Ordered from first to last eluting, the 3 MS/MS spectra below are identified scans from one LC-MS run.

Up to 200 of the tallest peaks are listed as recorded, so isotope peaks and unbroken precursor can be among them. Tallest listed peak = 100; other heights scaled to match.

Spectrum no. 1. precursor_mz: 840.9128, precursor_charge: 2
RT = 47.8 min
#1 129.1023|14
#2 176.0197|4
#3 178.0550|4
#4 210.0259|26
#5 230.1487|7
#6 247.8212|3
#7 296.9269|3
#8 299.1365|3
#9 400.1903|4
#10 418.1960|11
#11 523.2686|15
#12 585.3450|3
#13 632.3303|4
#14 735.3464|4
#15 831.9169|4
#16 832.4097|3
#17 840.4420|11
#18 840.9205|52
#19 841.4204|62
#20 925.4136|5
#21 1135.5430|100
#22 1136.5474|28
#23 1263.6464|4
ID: TSQTKPISAEDYGQR (fairly confident, 90%)
Calculated monoisotopic mass: 1679.8115 Da; Backbone bonds with an ion: 4 of 14; Order not fixed by the main ion series: T1-T4, P6-I7, S8-D11, Y12-R15
Ion assignments: 299.14 b3-H2O, 400.19 b4-H2O, 418.20 b4, 523.27 y4, 632.33 y11^2+, 831.92 precursor-H2O^2+, 840.92 precursor^2+, 841.42 precursor^2+ iso1, 925.41 y8, 1135.54 y10, 1136.55 y10 iso1, 1263.65 y11

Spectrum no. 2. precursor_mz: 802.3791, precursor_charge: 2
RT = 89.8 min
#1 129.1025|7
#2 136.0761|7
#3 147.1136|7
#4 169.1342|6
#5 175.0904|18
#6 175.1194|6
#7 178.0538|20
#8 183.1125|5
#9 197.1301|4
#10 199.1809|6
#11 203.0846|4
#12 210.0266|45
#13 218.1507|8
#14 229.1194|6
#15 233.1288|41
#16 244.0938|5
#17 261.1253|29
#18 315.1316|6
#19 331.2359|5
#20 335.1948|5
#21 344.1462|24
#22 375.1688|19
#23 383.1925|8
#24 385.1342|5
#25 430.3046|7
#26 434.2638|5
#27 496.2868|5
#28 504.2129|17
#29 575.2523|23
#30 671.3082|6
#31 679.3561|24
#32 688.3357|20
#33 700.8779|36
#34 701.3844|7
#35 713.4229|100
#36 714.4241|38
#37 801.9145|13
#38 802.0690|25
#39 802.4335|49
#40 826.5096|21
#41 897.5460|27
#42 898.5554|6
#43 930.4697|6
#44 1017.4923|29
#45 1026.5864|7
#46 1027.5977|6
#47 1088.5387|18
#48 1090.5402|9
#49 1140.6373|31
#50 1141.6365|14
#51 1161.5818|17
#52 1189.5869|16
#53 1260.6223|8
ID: LDDATASGYFEVTSK (confident, 99%)
Calculated monoisotopic mass: 1602.7413 Da; Backbone bonds with an ion: 9 of 14; Order not fixed by the main ion series: L1-D2, G8-E11, T13-S14
Ion assignments: 129.10 y1-H2O, 136.08 imm Y, 147.11 y1, 229.12 b2, 335.19 y3, 344.15 b3, 434.26 y4, 688.34 y13^2+, 930.47 y8, 1017.49 y9, 1088.54 y10, 1189.59 y11, 1260.62 y12
Looks chimeric with: MAPYNEAIPADVIAK/2 at m/z 801.91, with 203.08 b2, 218.15 y2, 331.24 y3, 430.30 y4, 713.42 y7, 826.51 y8, 897.55 y9, 1026.59 y10, 1140.64 y11

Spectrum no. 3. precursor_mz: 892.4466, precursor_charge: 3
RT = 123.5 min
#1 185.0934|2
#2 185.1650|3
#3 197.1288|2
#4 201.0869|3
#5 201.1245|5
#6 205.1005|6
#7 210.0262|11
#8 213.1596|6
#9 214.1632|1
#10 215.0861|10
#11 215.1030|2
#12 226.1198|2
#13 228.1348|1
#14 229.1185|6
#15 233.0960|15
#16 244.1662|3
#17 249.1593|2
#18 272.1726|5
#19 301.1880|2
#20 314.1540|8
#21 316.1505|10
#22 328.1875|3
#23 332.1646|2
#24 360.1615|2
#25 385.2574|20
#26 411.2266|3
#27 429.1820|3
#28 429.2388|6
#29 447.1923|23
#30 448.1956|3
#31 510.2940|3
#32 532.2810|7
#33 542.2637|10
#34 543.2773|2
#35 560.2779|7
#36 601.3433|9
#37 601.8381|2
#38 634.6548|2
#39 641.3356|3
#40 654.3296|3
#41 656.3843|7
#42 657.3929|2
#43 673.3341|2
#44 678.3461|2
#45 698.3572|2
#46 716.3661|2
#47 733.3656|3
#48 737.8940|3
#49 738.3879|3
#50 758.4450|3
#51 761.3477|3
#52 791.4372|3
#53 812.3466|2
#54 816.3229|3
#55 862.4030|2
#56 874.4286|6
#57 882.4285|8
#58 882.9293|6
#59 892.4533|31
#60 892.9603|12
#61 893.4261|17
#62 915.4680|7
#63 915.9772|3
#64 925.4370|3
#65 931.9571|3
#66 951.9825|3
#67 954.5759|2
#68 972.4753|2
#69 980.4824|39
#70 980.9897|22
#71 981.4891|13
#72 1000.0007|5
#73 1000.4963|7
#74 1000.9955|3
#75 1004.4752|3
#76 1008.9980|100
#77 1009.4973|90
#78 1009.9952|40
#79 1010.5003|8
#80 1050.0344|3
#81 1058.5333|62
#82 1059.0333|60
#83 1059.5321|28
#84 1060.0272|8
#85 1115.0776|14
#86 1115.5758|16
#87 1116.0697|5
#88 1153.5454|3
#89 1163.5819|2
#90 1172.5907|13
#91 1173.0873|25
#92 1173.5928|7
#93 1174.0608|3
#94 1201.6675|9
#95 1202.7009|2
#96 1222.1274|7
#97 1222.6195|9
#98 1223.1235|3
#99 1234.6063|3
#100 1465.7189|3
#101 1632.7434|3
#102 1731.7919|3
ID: MTVDIVGPVC(cam)ETGDFLGLDRDLPR (confident, 99%)
Calculated monoisotopic mass: 2674.3095 Da; Backbone bonds with an ion: 13 of 23; Order not fixed by the main ion series: M1-T2, C10-E11, T12-D14, F15-D19, R20-D21, P23-R24
Ion assignments: 185.17 int IV-CO, 197.13 int PV, 201.12 int TV, 205.10 a2, 213.16 int IV, 214.16 int IV iso1, 215.09 b2-H2O, 215.10 int VD, 229.12 int DI, 233.10 b2, 272.17 y2, 314.15 b3-H2O, 316.15 int TVD, 328.19 int VDI, 332.16 b3, 385.26 y3, 429.18 b4-H2O, 429.24 int TVDI, 447.19 b4, 448.20 b4 iso1, 532.28 a5, 542.26 b5-H2O, 560.28 b5, 601.34 y10^2+, 641.34 b6-H2O, 656.38 y5, 657.39 y5 iso1, 698.36 b7-H2O, 716.37 b7, 737.89 y13^2+, 882.43 y15^2+, 882.93 y15^2+ iso1, 892.45 precursor^3+, 931.96 y16^2+, 980.48 y17^2+, 980.99 y17^2+ iso1, 981.49 y17^2+ iso2, 1000.00 y18-H2O^2+, 1000.50 y18-NH3^2+, 1001.00 y18-NH3^2+ iso1, 1009.00 y18^2+, 1009.50 y18^2+ iso1, 1010.00 y18^2+ iso2, 1010.50 y18^2+ iso3, 1058.53 y19^2+, 1059.03 y19^2+ iso1, 1059.53 y19^2+ iso2, 1060.03 y19^2+ iso3, 1115.08 y20^2+, 1115.58 y20^2+ iso1, 1116.07 y20^2+ iso2, 1163.58 y21-H2O^2+, 1172.59 y21^2+, 1173.09 y21^2+ iso1, 1173.59 y21^2+ iso2, 1201.67 y10, 1222.13 y22^2+, 1222.62 y22^2+ iso1, 1223.12 y22^2+ iso2

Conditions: Enzyme: trypsin. The instrument used was Q Exactive.